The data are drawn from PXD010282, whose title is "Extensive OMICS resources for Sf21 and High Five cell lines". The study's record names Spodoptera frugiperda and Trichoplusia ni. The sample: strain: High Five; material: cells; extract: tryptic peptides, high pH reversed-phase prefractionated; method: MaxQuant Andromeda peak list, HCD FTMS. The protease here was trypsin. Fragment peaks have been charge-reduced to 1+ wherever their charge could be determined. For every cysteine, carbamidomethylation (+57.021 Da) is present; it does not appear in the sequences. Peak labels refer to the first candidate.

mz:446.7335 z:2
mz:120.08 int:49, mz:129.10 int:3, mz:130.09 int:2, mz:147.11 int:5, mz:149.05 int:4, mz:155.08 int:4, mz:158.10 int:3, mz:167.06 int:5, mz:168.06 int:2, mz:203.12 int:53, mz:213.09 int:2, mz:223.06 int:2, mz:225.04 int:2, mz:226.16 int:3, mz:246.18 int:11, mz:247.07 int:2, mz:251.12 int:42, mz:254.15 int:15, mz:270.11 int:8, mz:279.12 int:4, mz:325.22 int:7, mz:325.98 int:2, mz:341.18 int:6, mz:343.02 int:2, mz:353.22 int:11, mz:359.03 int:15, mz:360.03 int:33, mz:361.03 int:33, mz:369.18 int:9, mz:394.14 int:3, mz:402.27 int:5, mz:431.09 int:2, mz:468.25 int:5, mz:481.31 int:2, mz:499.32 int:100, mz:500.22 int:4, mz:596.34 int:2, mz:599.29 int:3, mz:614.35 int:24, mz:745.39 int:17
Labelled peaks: y1 +K at 147.11; y2 +V at 246.18; y4 +GV at 402.27; y5 +P at 499.32; y6 +D at 614.35; y7 +M at 745.39; b2 +FM at 279.12; b3 +D at 394.14; y1-H2O at 129.10; y1-NH3 at 130.09; y6-H2O at 596.34; a2 at 251.12; internal-PG at 155.08; internal-DP at 213.09; internal-MD at 247.07; internal-PGV at 254.15; internal-DPG at 270.11; internal-PGVV at 353.22; internal-DPGV at 369.18; imm. F at 120.08
Candidate: FMDPGVVK
Certainty: 0.99
Chemical formula: C41H65N9O11S
Monoisotopic mass: 891.4524 Da
Precursor mass error: +0.0 ppm
Explained intensity: 63%
Measured neutral mass: 891.452 Da
Stretches of unproven order: G5-V6